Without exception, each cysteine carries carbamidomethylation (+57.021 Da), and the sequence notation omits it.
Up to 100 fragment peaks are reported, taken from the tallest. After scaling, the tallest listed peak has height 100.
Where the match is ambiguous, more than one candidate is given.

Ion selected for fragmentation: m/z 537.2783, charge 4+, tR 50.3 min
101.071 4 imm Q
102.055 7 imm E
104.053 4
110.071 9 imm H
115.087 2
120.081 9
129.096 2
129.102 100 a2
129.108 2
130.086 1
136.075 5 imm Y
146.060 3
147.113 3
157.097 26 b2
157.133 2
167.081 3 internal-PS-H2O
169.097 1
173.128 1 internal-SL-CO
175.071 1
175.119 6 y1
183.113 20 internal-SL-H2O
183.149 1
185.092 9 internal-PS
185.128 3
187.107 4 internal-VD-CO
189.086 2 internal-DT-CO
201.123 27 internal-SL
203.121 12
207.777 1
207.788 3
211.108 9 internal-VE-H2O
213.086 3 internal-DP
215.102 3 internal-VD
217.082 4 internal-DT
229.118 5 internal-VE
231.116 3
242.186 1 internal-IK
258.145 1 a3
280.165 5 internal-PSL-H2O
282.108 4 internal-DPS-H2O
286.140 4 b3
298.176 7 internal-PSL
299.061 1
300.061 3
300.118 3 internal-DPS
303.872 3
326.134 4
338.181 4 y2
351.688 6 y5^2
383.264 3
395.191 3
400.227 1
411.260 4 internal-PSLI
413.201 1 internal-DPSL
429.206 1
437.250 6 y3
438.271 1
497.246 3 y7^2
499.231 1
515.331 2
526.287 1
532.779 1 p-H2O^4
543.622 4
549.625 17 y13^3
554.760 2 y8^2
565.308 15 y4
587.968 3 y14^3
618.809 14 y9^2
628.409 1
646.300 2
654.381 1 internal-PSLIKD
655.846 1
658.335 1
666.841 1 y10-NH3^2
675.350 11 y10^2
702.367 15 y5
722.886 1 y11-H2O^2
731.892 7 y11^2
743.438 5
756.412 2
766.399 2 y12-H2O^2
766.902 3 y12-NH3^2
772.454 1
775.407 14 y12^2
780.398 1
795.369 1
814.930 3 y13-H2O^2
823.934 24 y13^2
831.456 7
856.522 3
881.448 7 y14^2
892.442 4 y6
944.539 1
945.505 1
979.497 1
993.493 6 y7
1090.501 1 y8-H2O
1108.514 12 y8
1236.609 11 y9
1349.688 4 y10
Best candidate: GVEVDPSLIKDTW[Trp->Kynurenin]HQVYR
Certainty: probable, 90%
Next best: none found
Elemental formula: C96H148N26O30
Calculated monoisotopic mass: 2145.0855 Da
Backbone bonds with an ion: 16 of 17
From protein: Dynamin-like GTPase OPA1, mitochondrial (OPA1, O60313)
Protein positions: 825-842
Measured neutral mass: 2145.084 Da
Stretches of unproven order: G1-V2

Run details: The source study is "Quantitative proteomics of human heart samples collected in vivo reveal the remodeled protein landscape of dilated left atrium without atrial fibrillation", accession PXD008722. The sample is from Homo sapiens. Conditions of this sample: material: right atrium biopsy; clinical group: mitral valve regurgitation; fraction: 3. Enzymatic digestion was performed using trypsin. Fragmentation by HCD; spectra measured on Q Exactive.